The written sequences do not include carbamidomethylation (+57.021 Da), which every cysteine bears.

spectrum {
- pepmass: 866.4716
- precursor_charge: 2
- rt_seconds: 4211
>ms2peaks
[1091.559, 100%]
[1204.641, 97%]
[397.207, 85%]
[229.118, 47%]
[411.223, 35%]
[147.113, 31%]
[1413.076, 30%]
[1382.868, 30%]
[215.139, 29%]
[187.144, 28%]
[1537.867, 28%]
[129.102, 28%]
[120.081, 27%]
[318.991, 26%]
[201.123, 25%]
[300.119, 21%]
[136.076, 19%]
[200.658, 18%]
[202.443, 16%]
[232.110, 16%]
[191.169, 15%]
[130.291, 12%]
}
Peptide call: IDVSIISGNIEELTTK (confidence 90%)
Mods: none | Molecular formula: C75H130N18O28 | Error: -0.9 ppm | Intensity explained: 62% | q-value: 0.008 | Precursor neutral mass: 1730.929 Da
Explained peaks: y1-H2O 129.102, y1 147.113, internal LT-CO 187.144, a2 201.123, internal LT 215.139, b2 229.118, b4-H2O 397.207, y10 1091.559, y11 1204.641

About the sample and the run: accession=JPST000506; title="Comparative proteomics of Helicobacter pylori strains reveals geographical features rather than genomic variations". Experimental condition: organism: Helicobacter pylori. The proteins underwent trypsin digestion.